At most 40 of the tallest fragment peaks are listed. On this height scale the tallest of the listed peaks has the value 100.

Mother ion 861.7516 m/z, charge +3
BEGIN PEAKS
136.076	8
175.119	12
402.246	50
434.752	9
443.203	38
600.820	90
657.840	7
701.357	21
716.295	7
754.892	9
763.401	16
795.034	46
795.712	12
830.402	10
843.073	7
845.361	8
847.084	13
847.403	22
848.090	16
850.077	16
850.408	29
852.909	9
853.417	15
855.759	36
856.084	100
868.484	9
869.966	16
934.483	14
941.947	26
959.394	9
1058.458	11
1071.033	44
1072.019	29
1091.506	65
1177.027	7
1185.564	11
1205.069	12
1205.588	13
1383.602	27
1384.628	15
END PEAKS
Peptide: GRNDSGEENVPLDLTREPSDNLR (secure, 99%)
Mods: none
Formula: C104H171N35O42
Calculated mass: 2582.2321 Da
Precursor mass error: +0.3 ppm
Explained intensity: 68%
Precursor neutral mass: 2582.233 Da
Stretches of unproven order: G1-R2, N3-D4, S5-E7, P11-D13, L14-R16, P18-D20, N21-L22
Explained peaks:
  175.119 y1 +R
  402.246 y3 +NL
  701.357 y6 +PSD
  830.402 y7 +E
  600.820 y10++ +LTR
  763.401 y13++ +PLD
  869.966 y15++ +NV
  934.483 y16++ +E
  1071.033 y19++ +SGE
  1185.564 y21++ +ND
  443.203 b4
  716.295 b7 +SGE
  959.394 b9 +EN
  1058.458 b10 +V
  1383.602 b13 +PLD
  941.947 b17++
  1091.506 b20++ +PSD
  1205.069 b22++ +NL
  754.892 y13-NH3++
  855.759 precursor-H2O+++
  856.084 precursor-NH3+++

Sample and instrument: Recorded for this sample: run type: standard. Fragmented by HCD. The sample consists of synthetic peptides.